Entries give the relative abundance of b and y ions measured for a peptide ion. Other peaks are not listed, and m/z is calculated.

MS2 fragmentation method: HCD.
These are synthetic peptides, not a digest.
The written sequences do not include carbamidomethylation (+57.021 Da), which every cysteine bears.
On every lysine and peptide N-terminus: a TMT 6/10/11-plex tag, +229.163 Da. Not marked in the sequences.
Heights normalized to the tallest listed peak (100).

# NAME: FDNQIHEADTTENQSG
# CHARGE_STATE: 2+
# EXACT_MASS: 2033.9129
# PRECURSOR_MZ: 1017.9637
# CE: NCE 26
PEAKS
1630.755, 7% b12+
1543.662, 4% y14+
1400.664, 7% b10+
1299.617, 22% b9+
1188.476, 21% y11+
1184.590, 17% b8+
1113.553, 33% b7+
1051.417, 5% y10+
984.510, 30% b6+
936.932, 100% b14++
922.375, 7% y9+
872.902, 71% b13++
847.451, 44% b5+
815.881, 39% b12++
751.360, 11% b11++
736.311, 8% y7+
734.367, 15% b4+
700.836, 11% b10++
650.312, 18% b9++
635.263, 7% y6+
606.308, 4% b3+
592.799, 12% b8++
534.215, 5% y5+
492.266, 21% b2+
405.173, 13% y4+
291.130, 7% y3+

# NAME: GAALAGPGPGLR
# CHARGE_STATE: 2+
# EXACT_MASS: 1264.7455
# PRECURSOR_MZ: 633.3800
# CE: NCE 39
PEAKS
1091.641, 18% b11+
979.568, 22% y11+
978.557, 18% b10+
908.531, 29% y10+
837.494, 21% y9+
824.483, 58% b8+
724.410, 39% y8+
670.409, 100% b6+
653.373, 40% y7+
613.387, 79% b5+
596.352, 21% y6+
542.350, 87% b4+
442.277, 20% y4+
429.266, 75% b3+
358.229, 45% b2+
345.224, 3% y3+
288.203, 4% y2+
287.192, 27% b1+
175.119, 60% y1+

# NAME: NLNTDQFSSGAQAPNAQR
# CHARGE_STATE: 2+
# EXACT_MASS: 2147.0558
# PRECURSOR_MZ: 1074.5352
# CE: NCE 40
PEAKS
1804.857, 6% y17+
1691.773, 11% y16+
1577.730, 9% y15+
1563.760, 3% b13+
1492.723, 7% b12+
1476.683, 13% y14+
1364.664, 10% b11+
1361.656, 53% y13+
1293.627, 6% b10+
1236.606, 4% b9+
1233.597, 18% y12+
1149.574, 8% b8+
1086.529, 26% y11+
1062.542, 14% b7+
999.497, 16% y10+
915.473, 30% b6+
912.465, 15% y9+
855.443, 8% y8+
787.415, 69% b5+
784.406, 9% y7+
672.388, 12% b4+
656.347, 18% y6+
585.310, 40% y5+
571.340, 37% b3+
500.252, 1% y10++
488.258, 3% y4+
457.297, 34% b2+
374.215, 10% y3+
344.213, 100% b1+
303.178, 6% y2+
175.119, 34% y1+

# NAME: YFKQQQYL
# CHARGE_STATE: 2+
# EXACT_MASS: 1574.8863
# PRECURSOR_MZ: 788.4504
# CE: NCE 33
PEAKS
1183.667, 11% y7+
1153.677, 5% b5+
1036.599, 8% y6+
1025.618, 6% b4+
897.560, 4% b3+
722.903, 52% b7++
641.371, 100% b6++
577.342, 39% b5++
540.302, 7% b2+
513.313, 16% b4++
393.234, 17% b1+
295.165, 4% y2+
132.102, 2% y1+

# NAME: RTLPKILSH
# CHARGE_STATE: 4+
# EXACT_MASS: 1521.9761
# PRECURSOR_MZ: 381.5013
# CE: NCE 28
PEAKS
640.945, 3% b7++
584.403, 13% b6++
527.860, 9% b5++
518.839, 2% y7++
469.277, 2% y4+
462.297, 16% y6++
456.643, 100% b8+++
427.632, 48% b7+++
413.771, 2% y5++
389.937, 36% b6+++
356.193, 3% y3+
352.243, 14% b5+++
308.534, 1% y6+++
300.705, 2% b3++
244.163, 4% b2++
243.109, 12% y2+
193.639, 3% b1++
156.077, 67% y1+

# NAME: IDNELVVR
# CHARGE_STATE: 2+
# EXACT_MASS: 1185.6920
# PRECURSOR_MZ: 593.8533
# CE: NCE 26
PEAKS
1012.588, 78% b7+
913.519, 86% b6+
844.452, 38% y7+
814.451, 53% b5+
729.425, 81% y6+
701.367, 58% b4+
615.382, 9% y5+
572.324, 22% b3+
486.340, 42% y4+
458.281, 91% b2+
343.254, 28% b1+
274.187, 8% y2+
175.119, 100% y1+

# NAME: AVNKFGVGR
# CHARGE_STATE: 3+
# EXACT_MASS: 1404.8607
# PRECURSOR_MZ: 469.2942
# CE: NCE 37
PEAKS
1006.600, 5% y7+
892.557, 4% y6+
616.382, 44% b8++
587.871, 25% b7++
553.338, 28% y8++
538.337, 100% b6++
535.299, 15% y5+
514.319, 12% b3+
509.826, 19% b5++
503.803, 17% y7++
446.782, 5% y6++
436.292, 48% b4++
400.276, 23% b2+
388.230, 15% y4+
331.209, 5% y3+
301.207, 25% b1+
232.140, 6% y2+
175.119, 68% y1+

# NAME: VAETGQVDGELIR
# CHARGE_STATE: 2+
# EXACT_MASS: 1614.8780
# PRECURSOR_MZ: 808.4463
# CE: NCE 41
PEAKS
1328.690, 1% b11+
1287.654, 12% y12+
1216.617, 7% y11+
1215.605, 10% b10+
1087.574, 12% y10+
1086.563, 5% b9+
1029.541, 11% b8+
986.527, 7% y9+
929.505, 1% y8+
914.514, 6% b7+
815.446, 29% b6+
801.446, 3% y7+
702.378, 5% y6+
687.387, 13% b5+
630.366, 15% b4+
587.351, 100% y5+
530.330, 5% y4+
529.318, 26% b3+
401.287, 24% y3+
400.276, 22% b2+
329.239, 38% b1+
288.203, 7% y2+
175.119, 53% y1+

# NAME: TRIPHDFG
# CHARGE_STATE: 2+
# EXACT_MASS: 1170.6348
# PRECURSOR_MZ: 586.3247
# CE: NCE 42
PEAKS
697.456, 7% b4+
600.403, 6% b3+
572.246, 29% y5+
548.809, 4% b7++
487.319, 33% b2+
475.274, 100% b6++
475.194, 20% y4+
417.761, 25% b5++
349.232, 7% b4++
223.108, 4% y2+

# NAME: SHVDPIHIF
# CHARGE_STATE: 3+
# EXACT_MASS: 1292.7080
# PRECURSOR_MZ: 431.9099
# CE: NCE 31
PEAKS
878.493, 86% b6+
765.409, 19% b5+
741.393, 5% y6+
668.357, 95% b4+
626.366, 13% y5+
553.330, 17% b3+
508.280, 11% b7++
454.261, 100% b2+
439.750, 17% b6++
416.229, 18% y3+
383.208, 50% b5++
334.682, 85% b4++
317.202, 16% b1+
313.687, 4% y5++
277.168, 4% b3++
227.634, 21% b2++
166.086, 12% y1+